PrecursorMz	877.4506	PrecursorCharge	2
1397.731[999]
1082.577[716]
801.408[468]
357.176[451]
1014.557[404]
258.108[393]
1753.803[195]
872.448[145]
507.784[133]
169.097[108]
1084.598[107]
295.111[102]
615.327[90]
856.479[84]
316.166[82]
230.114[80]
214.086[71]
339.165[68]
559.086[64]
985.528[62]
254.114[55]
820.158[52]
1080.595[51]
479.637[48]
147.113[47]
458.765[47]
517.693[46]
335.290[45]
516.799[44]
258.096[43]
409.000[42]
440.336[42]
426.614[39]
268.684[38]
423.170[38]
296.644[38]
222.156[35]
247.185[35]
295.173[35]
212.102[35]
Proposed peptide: QEVPAFPEPDVAVEVK - 0.90
Formula: C80H124N18O26
Monoisotopic mass: 1752.8934 Da
Precursor mass error: -3.9 ppm
Intensity explained: 56%
Cleavages seen: 7 of 15
Taxon: Mus musculus
Precursor neutral mass: 1752.887 Da
Fragment annotation: 147.113 [y(1)], 856.479 [y(8)], 985.528 [y(9)], 1082.577 [y(10)], 615.327 [y(11)^2], 1397.731 [y(13)], 258.108 [b(2)], 357.176 [b(3)], 339.165 [b(3)-H2O], 230.114 [a(2)], 169.097 [int(PA)], 316.166 [int(PAF)]

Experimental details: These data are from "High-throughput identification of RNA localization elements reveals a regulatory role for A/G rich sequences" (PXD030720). Sample species: Mus musculus. Sample conditions: material: RNA pull-down eluate from differentiated neuronal cell lysate; extract: desthiobiotinylated RNA affinity purification. Proteins were proteolysed with trypsin. The instrument in this experiment was Q Exactive HF. Charge deconvolution was applied to those fragments whose charge was readable.